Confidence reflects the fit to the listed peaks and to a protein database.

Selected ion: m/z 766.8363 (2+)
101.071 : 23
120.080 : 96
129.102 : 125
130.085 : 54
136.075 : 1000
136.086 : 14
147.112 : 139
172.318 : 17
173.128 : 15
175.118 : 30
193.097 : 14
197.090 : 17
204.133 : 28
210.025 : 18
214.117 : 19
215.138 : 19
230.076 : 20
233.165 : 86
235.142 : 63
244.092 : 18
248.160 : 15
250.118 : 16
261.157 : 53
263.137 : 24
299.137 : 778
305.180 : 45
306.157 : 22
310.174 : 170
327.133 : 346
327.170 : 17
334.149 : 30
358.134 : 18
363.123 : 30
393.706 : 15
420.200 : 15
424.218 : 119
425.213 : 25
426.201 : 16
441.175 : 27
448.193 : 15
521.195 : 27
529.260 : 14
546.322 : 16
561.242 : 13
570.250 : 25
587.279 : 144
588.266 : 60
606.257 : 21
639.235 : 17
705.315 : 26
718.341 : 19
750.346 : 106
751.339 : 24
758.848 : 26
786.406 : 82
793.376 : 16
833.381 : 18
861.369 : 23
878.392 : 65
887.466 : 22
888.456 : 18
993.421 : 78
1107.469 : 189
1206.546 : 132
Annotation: 147.112 y1 +K, 310.174 y2 +Y, 424.218 y3 +N, 587.279 y4 +Y, 750.346 y5 +Y, 878.392 y6 +Q, 993.421 y7 +D, 1107.469 y8 +N, 1206.546 y9 +V, 327.133 b2 +YY, 426.201 b3 +V, 129.102 y1-H2O, 130.085 y1-NH3, 570.250 y4-NH3, 861.369 y6-NH3, 299.137 a2, 214.117 int. VN, 230.076 int. ND, 235.142 int. YV-CO, 244.092 int. DQ, 263.137 int. YV, 358.134 int. NDQ, 441.175 int. YYN, 521.195 int. NDQY, 101.071 imm Q, 136.075 imm Y
Peptide matches: {"YYVNDQYYNYK": 0.99}
Mods: none
Precursor error: -2.6 ppm
Precursor neutral mass: 1531.658 Da

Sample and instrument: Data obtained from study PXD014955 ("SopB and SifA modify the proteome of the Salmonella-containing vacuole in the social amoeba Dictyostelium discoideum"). The study covers Dictyostelium discoideum and Salmonella enterica subsp. enterica serovar Typhimurium str. 14028S. Proteolysis was carried out with trypsin. The instrument in this experiment was Q Exactive; ions were fragmented by HCD.